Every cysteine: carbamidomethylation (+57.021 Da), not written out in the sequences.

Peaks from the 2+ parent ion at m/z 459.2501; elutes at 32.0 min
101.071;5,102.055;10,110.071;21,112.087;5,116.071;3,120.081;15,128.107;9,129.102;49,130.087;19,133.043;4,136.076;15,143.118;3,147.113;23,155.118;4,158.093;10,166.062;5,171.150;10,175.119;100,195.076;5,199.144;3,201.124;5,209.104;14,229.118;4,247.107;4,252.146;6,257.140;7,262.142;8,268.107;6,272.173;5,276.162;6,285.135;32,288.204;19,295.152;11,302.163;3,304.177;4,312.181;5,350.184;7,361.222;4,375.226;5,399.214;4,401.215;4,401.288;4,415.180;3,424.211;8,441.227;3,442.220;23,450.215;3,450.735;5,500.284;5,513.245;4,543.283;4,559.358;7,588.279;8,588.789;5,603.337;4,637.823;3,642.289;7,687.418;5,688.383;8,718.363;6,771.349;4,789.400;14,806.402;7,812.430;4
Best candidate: KADIDLDK
Conf.: probable
Other contenders: none found
PTMs: none | Calculated monoisotopic mass: 916.4866 Da | Bonds covered: 6 of 7 | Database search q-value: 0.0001
Peak identities: 129.102 -> y1-H2O+, 130.087 -> y1-NH3+, 147.113 -> y1+, 262.142 -> y2+, 375.226 -> y3+, 450.735 -> prec-NH3++, 543.283 -> b5+, 603.337 -> y5+, 718.363 -> y6+, 789.400 -> y7+

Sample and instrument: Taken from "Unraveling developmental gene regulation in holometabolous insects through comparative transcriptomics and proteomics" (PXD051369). This sample is of Bombyx mori origin. Sample details: material: whole animal; time: pupa, day 3 post-pupation; stage: pupa. Enzyme used for proteolysis: trypsin. Peptides were fragmented with HCD and the spectra were recorded on Orbitrap Exploris 480.